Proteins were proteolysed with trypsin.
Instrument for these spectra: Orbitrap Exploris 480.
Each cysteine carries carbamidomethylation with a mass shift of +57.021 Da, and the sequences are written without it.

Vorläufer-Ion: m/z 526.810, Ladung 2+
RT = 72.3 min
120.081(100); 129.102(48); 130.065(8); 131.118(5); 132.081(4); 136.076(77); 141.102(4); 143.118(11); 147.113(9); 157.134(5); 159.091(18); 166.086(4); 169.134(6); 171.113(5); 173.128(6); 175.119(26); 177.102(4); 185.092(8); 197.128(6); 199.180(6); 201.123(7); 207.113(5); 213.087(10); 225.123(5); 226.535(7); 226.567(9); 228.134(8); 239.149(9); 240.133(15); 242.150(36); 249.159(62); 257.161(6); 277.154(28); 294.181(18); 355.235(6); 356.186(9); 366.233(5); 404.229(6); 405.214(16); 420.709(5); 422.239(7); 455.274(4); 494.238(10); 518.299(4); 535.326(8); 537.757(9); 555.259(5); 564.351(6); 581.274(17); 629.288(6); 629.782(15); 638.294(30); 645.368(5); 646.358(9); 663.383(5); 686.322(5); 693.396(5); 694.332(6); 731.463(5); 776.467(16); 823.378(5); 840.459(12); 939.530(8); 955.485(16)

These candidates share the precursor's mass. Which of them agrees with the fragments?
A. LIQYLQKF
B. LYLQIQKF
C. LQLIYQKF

Option: B; peptide: LYLQIQKF.

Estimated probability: 0.99
Peak identities:
F immonium: 120.081
Y immonium: 136.076
y_1: 166.086
int LQ: 242.150
a_2: 249.159
int QK: 257.161
b_2: 277.154
y_2: 294.181
int LQI: 355.235
y_3-H2O: 404.229
y_3-NH3: 405.214
y_3: 422.239
b_4: 518.299
y_4: 535.326
y_5-NH3: 646.358
y_5: 663.383
y_6: 776.467
y_7: 939.530